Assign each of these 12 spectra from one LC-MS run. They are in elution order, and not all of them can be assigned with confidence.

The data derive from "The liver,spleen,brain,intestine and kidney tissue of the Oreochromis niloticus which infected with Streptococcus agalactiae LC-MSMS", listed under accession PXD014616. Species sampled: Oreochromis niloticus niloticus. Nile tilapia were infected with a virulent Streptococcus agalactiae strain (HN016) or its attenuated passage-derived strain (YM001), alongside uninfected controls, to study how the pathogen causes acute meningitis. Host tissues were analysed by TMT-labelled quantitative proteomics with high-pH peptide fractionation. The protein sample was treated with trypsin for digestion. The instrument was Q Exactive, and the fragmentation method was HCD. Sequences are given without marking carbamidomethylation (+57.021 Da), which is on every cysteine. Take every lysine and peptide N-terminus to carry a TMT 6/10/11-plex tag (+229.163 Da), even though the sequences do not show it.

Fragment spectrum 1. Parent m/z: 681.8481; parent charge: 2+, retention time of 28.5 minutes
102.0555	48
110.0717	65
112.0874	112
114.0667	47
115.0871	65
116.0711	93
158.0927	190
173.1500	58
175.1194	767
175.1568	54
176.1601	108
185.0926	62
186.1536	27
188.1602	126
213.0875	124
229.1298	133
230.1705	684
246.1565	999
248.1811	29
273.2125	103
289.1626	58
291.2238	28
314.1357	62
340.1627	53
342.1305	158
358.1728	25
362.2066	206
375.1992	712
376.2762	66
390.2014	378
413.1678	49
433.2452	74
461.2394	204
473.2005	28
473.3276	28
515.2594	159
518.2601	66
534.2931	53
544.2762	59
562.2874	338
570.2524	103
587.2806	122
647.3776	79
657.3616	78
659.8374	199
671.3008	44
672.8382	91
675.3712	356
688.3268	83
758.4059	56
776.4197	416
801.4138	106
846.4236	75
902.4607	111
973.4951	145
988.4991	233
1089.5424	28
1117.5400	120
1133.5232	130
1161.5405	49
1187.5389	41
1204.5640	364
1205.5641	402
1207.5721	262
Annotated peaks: y1 +R 175.1194, y2 +A 246.1565, y3 +E 375.1992, y5 +PD 587.2806, y6 +T 688.3268, y7 +I 801.4138, y8 +T 902.4607, y9 +A 973.4951, b1 +C 390.2014, b2 +A 461.2394, b3 +T 562.2874, b4 +I 675.3712, b5 +T 776.4197, b7 +PD 988.4991, b8 +E 1117.5400, y1-NH3 158.0927, y2-NH3 229.1298, y3-NH3 358.1728, y4-NH3 473.2005, y5-NH3 570.2524, y6-NH3 671.3008, b3-H2O 544.2762, b4-H2O 657.3616, b5-H2O 758.4059, a1 362.2066, a2 433.2452, a3 534.2931, a4 647.3776, a8 1089.5424, prec-H2O++ 672.8382, PD-CO internal 185.0926, PD internal 213.0875, TPD internal 314.1357, PDE internal 342.1305, PDEA internal 413.1678, immonium E 102.0555, immonium R-NH3 112.0874, intact tag 230.1705
Best candidate: CATITPDEAR
Confidence: 99%
Mass error: +0.3 ppm | Cleavages seen: 8 of 9 | Source protein: isocitrate dehydrogenase (NADP(+)) (IDH2, A0A669EIX9) | Protein positions: 255-264 | Protein's organism: Oreochromis niloticus

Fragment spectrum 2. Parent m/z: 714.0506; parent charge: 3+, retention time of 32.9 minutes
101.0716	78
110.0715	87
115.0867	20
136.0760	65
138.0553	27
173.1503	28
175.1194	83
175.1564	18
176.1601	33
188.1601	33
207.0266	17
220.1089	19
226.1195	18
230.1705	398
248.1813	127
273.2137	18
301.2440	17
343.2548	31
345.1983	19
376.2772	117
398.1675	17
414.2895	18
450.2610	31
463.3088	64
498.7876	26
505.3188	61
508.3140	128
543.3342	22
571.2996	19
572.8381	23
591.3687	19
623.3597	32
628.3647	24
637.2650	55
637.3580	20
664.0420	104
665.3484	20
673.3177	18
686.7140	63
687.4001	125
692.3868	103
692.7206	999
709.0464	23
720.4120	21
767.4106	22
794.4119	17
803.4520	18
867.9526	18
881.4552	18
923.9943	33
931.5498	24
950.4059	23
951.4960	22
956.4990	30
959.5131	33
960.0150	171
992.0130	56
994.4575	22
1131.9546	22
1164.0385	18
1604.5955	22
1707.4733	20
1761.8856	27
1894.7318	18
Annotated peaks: y1 +K 376.2772, y2 +S 463.3088, y3 +Q 591.3687, y4 +E 720.4120, b1 +L 343.2548, b2 +A 414.2895, b3 +E 543.3342, b5++ +KD 508.3140, b6++ +E 572.8381, b7++ +E 637.3580, y5-CH4SO 803.4520, prec-CH4SO+++ 692.7206, immonium Q 101.0716, intact tag 230.1705
Best candidate: LAEKDEEM(+15.99)EQSK
Confidence: 90%
Mass error: -1.8 ppm | Cleavages seen: 10 of 11

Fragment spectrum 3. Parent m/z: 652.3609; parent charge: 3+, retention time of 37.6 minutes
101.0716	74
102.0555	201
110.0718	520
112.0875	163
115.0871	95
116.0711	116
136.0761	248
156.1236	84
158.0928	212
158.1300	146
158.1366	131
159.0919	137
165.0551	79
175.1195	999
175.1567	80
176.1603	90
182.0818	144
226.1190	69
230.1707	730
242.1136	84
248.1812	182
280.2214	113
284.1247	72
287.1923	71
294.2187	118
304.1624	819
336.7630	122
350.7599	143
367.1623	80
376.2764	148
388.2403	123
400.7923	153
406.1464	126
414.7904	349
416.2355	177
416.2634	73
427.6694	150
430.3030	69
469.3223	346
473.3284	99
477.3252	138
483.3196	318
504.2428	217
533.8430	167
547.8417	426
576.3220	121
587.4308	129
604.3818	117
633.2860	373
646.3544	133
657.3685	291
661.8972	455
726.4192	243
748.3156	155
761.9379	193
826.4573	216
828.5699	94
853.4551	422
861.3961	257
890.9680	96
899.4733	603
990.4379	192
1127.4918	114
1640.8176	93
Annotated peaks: y1 +R 175.1195, y2 +E 304.1624, y4 +AE 504.2428, y5 +E 633.2860, y6 +D 748.3156, y7 +L 861.3961, y8 +E 990.4379, y9 +H 1127.4918, b1 +K 587.4308, b1++ 294.2187, b2++ +L 350.7599, b3 +Q 828.5699, b3++ 414.7904, b4++ +H 483.3196, b5++ +E 547.8417, b6++ +L 604.3818, b7++ +D 661.8972, b8++ +E 726.4192, b9++ +A 761.9379, b10++ +E 826.4573, y1-NH3 158.0928, prec-H2O+++ 646.3544, immonium Q 101.0716, immonium E 102.0555, immonium H 110.0718, immonium R-NH3 112.0875, intact tag 230.1707
Best candidate: KLQHELDEAEER
Confidence: 99%
Mass error: +4.3 ppm | Cleavages seen: 11 of 11

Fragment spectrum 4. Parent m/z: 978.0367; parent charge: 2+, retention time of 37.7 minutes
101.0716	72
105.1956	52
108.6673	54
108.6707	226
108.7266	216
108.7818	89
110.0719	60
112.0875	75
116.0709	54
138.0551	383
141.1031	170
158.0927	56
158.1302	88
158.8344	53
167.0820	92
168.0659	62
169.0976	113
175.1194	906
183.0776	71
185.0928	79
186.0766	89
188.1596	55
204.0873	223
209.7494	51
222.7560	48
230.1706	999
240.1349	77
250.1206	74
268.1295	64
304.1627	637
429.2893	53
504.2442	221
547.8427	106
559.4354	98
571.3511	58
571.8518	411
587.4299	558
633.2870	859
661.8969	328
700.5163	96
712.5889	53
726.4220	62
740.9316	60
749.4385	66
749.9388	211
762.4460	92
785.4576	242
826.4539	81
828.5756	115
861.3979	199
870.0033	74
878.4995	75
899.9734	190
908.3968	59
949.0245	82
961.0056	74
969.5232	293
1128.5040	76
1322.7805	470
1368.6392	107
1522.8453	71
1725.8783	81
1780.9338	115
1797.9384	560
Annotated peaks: y1 +R 175.1194, y2 +E 304.1627, y4 +AE 504.2442, y5 +E 633.2870, y7 +LD 861.3979, y11 1368.6392, b1 +K 587.4299, b2 +L 700.5163, b3 +Q 828.5756, b7 1322.7805, b7++ 661.8969, b8++ +E 726.4220, b9 +A 1522.8453, b10++ +E 826.4539, b11 +E 1780.9338, y1-NH3 158.0927, a1 559.4354, prec-NH3++ 969.5232, immonium Q 101.0716, immonium H 110.0719, immonium R-NH3 112.0875, intact tag 230.1706
Best candidate: KLQHELDEAEER
Confidence: 99%
Mass error: +3.2 ppm | Cleavages seen: 9 of 11

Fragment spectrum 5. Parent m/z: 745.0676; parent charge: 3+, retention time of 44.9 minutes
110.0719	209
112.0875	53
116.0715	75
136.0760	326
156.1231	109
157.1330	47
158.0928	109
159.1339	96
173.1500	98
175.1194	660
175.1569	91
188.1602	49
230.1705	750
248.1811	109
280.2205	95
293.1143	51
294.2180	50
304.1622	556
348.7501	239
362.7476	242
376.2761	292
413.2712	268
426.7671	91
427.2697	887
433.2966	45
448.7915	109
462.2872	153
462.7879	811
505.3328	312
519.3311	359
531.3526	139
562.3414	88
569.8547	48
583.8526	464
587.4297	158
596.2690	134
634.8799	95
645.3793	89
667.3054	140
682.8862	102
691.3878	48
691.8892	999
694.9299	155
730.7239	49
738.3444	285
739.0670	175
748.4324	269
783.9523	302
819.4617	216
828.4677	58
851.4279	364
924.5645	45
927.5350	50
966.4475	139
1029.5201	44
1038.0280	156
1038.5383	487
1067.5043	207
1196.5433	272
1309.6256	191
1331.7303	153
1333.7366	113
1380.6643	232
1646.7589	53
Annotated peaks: y1 +R 175.1194, y2 +E 304.1622, y4 +YE 596.2690, y5 +A 667.3054, y6 +A 738.3444, y7 +I 851.4279, y8 +D 966.4475, y9 +T 1067.5043, y10 +E 1196.5433, y11 +I 1309.6256, y12 +A 1380.6643, y14 +HE 1646.7589, b1 +K 587.4297, b1++ 294.2180, b2++ +H 362.7476, b3++ +E 427.2697, b4 +A 924.5645, b4++ 462.7879, b5++ +I 519.3311, b6++ +E 583.8526, b8++ +TD 691.8892, b9++ +I 748.4324, b10++ +A 783.9523, b11++ +A 819.4617, y1-NH3 158.0928, b8-H2O++ 682.8862, prec-H2O+++ 739.0670, YE internal 293.1143, immonium H 110.0719, immonium R-NH3 112.0875, immonium Y 136.0760, intact tag 230.1705
Best candidate: KHEAIETDIAAYEER
Confidence: 99%
Mass error: +0.8 ppm | Cleavages seen: 13 of 14 | Source protein: Spectrin beta chain (SPTBN1, I3KE46) | Protein positions: 463-477 | Protein's organism: Oreochromis niloticus

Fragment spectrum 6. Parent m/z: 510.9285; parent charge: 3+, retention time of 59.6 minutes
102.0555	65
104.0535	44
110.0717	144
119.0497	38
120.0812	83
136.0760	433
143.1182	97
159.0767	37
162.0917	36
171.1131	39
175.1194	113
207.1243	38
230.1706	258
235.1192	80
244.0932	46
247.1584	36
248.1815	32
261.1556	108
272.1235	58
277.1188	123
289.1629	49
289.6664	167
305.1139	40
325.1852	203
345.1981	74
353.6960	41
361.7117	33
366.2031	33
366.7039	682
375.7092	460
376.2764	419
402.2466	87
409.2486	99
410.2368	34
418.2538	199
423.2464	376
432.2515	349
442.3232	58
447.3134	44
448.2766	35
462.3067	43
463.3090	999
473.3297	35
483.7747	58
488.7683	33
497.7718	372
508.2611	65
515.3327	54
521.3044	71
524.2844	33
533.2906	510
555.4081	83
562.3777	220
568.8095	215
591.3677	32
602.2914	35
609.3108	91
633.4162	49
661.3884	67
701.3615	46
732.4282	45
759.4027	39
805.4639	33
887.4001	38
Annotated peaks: y1 +R 175.1194, y2 +N 289.1629, y3 +L 402.2466, y4 +L 515.3327, y6 +DE 759.4027, b1 +D 345.1981, b2 +Y 508.2611, b3 +T 609.3108, b5 +YD 887.4001, immonium E 102.0555, immonium Y 136.0760, intact tag 230.1706
Best candidate: DYTYDELLNR
Confidence: 90%
Mass error: +4.7 ppm | Cleavages seen: 9 of 9 | Source protein: Eukaryotic translation initiation factor 2 subunit 2 (EIF2S2, I3J0M5) | Protein positions: 172-181 | Protein's organism: Oreochromis niloticus

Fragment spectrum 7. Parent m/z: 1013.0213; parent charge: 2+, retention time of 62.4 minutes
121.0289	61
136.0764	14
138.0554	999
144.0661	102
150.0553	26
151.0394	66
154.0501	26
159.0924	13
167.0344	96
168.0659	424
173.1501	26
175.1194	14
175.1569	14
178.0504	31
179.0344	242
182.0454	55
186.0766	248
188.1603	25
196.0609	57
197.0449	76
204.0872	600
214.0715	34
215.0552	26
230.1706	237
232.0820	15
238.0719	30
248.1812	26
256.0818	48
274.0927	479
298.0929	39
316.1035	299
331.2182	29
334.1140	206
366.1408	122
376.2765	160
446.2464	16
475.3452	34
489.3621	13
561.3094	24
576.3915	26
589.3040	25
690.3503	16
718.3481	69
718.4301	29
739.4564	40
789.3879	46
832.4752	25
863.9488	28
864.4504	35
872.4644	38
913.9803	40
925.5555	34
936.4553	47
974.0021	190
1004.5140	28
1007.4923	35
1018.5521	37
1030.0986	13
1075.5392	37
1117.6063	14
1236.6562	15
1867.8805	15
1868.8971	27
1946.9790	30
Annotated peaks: y1 +K 376.2765, y2 +V 475.3452, y4 +NE 718.4301, y5 +N 832.4752, y6 +W 1018.5521, y8 +FA 1236.6562, b1 +T 331.2182, b3 +EE 589.3040, b4 +E 718.3481, b5 +A 789.3879, b6 +F 936.4553, b7 +A 1007.4923, a3 561.3094, a4 690.3503, prec-NH3++ 1004.5140, immonium W 159.0924, intact tag 230.1706
Best candidate: TEEEAFAWNNEVK
Confidence: 90%
Mass error: +1.2 ppm | Cleavages seen: 10 of 12 | Source protein: aldehyde dehydrogenase (NAD(+)) (ALDH7A1, I3KYC1) | Protein positions: 406-418 | Protein's organism: Oreochromis niloticus

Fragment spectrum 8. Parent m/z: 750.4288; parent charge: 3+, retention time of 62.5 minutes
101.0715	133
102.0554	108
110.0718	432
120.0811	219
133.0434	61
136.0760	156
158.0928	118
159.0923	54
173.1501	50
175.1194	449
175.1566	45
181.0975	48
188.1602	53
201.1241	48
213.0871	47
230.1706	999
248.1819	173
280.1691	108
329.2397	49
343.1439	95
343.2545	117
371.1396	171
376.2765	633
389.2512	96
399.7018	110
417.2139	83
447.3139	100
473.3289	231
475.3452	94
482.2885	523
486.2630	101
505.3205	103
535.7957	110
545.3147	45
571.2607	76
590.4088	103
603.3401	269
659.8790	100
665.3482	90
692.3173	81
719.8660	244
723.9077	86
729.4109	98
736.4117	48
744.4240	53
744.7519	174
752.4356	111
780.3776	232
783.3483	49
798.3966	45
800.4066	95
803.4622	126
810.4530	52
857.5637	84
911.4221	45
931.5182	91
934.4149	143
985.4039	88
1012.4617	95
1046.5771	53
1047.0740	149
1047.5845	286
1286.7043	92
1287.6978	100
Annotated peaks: y1 +R 175.1194, y3 +LT 389.2512, y7 803.4622, y8 +Q 931.5182, y11 +QNL 1286.7043, b4++ 482.2885, b6++ +QN 603.3401, b7++ +L 659.8790, b8++ +Q 723.9077, y1-NH3 158.0928, prec-H2O+++ 744.4240, prec-NH3+++ 744.7519, immonium Q 101.0715, immonium E 102.0554, immonium F 120.0811, intact tag 230.1706, y11 M+1 1287.6978
Best candidate: FKNDQNLQTALELTR
Confidence: 80%
Competing matches: something else - 20%

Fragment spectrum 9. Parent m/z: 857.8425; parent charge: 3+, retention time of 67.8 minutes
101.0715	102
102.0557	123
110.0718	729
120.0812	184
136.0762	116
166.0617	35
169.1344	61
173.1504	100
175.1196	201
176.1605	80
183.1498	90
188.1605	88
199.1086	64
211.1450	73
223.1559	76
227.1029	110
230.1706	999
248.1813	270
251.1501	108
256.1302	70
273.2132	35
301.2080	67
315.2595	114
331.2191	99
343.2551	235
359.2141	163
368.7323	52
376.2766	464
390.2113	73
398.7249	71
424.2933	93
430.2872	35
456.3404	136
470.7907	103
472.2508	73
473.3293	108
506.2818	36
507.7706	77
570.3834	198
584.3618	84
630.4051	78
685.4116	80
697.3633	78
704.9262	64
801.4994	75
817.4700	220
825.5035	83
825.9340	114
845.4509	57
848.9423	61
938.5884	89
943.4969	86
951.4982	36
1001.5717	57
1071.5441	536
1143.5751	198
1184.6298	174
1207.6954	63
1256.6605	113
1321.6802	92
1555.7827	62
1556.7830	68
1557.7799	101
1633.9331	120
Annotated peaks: y1 +K 376.2766, y3++ +NK 424.2933, y10 1633.9331, y10++ 817.4700, y14++ 1001.5717, b1 +I 343.2551, b2 +L 456.3404, b3 +N 570.3834, b6 +PSA 825.5035, b7 +I 938.5884, a1 315.2595, PSA internal 256.1302, immonium Q 101.0715, immonium E 102.0557, immonium F 120.0812, intact tag 230.1706
Best candidate: ILNPSAIPEGQFIDNKK
Confidence: 90%
Mass error: +0.6 ppm | Cleavages seen: 7 of 16 | Source protein: Slow myosin heavy chain 1 (MYH6, A0A669BGZ0) | Protein positions: 746-762 | Protein's organism: Oreochromis niloticus

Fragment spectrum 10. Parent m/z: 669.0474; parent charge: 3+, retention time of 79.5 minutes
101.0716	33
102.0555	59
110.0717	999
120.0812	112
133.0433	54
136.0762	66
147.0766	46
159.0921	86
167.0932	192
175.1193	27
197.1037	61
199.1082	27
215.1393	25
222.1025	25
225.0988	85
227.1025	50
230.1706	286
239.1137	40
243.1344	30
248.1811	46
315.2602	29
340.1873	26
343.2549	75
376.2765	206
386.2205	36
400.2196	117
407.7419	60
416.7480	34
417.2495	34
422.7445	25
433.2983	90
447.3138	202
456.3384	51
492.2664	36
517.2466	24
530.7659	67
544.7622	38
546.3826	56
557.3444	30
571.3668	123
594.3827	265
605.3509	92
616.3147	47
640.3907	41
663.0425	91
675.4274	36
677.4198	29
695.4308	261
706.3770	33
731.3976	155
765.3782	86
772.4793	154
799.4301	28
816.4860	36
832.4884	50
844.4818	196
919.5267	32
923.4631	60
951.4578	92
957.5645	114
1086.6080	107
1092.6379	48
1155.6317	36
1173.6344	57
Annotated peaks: y1 +K 376.2765, y2 +A 447.3138, y3 +F 594.3827, y4 +T 695.4308, y5 +H 832.4884, y5++ 416.7480, y6 +S 919.5267, b1 +L 343.2549, b2 +L 456.3384, b3 +D 571.3668, b4 +C 731.3976, b5 +L 844.4818, b6 +L 957.5645, b7 +E 1086.6080, b8 +S 1173.6344, b10++ +HT 706.3770, y4-H2O 677.4198, y5-H2O++ 407.7419, b8-H2O 1155.6317, a1 315.2602, a5 816.4860, prec-H2O+++ 663.0425, SH-CO internal 197.1037, LE-CO internal 215.1393, SH internal 225.0988, HT internal 239.1137, LE internal 243.1344, immonium E 102.0555, immonium H 110.0717, immonium F 120.0812, immonium C(cam) 133.0433, intact tag 230.1706, y5++ M+1 417.2495
Best candidate: LLDCLLESHTFAK
Confidence: 99%
Mass error: +4.2 ppm | Cleavages seen: 12 of 12 | Source protein: ARF guanine nucleotide exchange factor 2 (ARFGEF2, I3IZK2) | Protein positions: 1677-1689 | Protein's organism: Oreochromis niloticus

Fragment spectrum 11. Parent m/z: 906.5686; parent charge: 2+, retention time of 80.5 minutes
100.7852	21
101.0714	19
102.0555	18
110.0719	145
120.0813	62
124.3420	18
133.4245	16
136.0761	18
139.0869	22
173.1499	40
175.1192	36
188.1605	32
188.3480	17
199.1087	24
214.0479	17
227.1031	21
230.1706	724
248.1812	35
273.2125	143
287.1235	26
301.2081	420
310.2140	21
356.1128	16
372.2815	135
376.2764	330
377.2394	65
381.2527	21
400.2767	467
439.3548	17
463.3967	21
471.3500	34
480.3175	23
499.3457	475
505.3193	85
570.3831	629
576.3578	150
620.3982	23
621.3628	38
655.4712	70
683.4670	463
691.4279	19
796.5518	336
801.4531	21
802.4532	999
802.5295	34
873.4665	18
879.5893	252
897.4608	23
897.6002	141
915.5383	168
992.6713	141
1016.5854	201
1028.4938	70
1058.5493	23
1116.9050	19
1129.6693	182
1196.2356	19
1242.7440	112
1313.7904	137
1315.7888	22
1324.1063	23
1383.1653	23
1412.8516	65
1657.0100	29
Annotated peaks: y1 +K 376.2764, y2 +E 505.3193, y3 +A 576.3578, y5 +PE 802.4532, y6 +I 915.5383, y7 +T 1016.5854, y8 +L 1129.6693, y9 +L 1242.7440, y10 +A 1313.7904, y11 +V 1412.8516, b1 +A 301.2081, b2 +V 400.2767, b3 +V 499.3457, b4 +A 570.3831, b5 +L 683.4670, b6 +L 796.5518, b7 +T 897.6002, b7-H2O 879.5893, b8-H2O 992.6713, a1 273.2125, a2 372.2815, a3 471.3500, a5 655.4712, PE-CO internal 199.1087, PE internal 227.1031, immonium E 102.0555, intact tag 230.1706
Best candidate: AVVALLTIPEAEK
Confidence: 99%
Mass error: +2.9 ppm | Cleavages seen: 11 of 12 | Source protein: Cullin-associated and neddylation-dissociated 1 (CAND2, A0A669CBB5) | Protein positions: 1190-1202 | Protein's organism: Oreochromis niloticus

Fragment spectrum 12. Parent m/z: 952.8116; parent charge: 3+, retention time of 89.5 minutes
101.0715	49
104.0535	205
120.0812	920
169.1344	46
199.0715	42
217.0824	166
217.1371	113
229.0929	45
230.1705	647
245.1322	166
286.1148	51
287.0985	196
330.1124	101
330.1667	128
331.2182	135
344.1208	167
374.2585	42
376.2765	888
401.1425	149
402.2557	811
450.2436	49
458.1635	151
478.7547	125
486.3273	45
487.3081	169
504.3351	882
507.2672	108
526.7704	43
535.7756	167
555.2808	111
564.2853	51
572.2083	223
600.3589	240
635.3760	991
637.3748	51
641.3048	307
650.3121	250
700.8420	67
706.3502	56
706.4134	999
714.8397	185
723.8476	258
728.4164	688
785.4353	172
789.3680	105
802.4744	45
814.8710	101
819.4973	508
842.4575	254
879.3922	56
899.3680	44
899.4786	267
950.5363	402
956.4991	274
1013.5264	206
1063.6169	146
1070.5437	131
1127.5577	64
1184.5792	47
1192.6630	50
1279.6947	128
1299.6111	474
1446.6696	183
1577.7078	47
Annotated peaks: y1 +K 376.2765, y2 +Q 504.3351, y3 +M 635.3760, y4 +A 706.4134, y5 +L 819.4973, y6 +M 950.5363, y7 +L 1063.6169, y8 +E 1192.6630, y9 +S 1279.6947, b1 +T 331.2182, b2 +A 402.2557, b4 +PT 600.3589, b5 +Q 728.4164, b6 +G 785.4353, b7 +G 842.4575, b8 +G 899.4786, b9 +G 956.4991, b10 +G 1013.5264, b11 +G 1070.5437, b12 +G 1127.5577, b13 +G 1184.5792, b14 +D 1299.6111, b15 +F 1446.6696, b16 +M 1577.7078, y2-H2O 486.3273, y2-NH3 487.3081, y5-NH3 802.4744, a2 374.2585, SE-H2O internal 199.0715, SE internal 217.0824, LM-CO internal 217.1371, GGGG internal 229.0929, LM internal 245.1322, GGGD internal 287.0985, SEL internal 330.1667, immonium Q 101.0715, immonium M 104.0535, immonium F 120.0812, intact tag 230.1705
Best candidate: TAPTQGGGGGGGGDFMSELMLAMQK
Confidence: 99%
Mass error: +3.8 ppm | Cleavages seen: 23 of 24 | Source protein: Amyloid beta A4 precursor protein-binding family B member 1-interacting protein (APBB1IP, I3JGU0) | Protein positions: 637-661 | Protein's organism: Oreochromis niloticus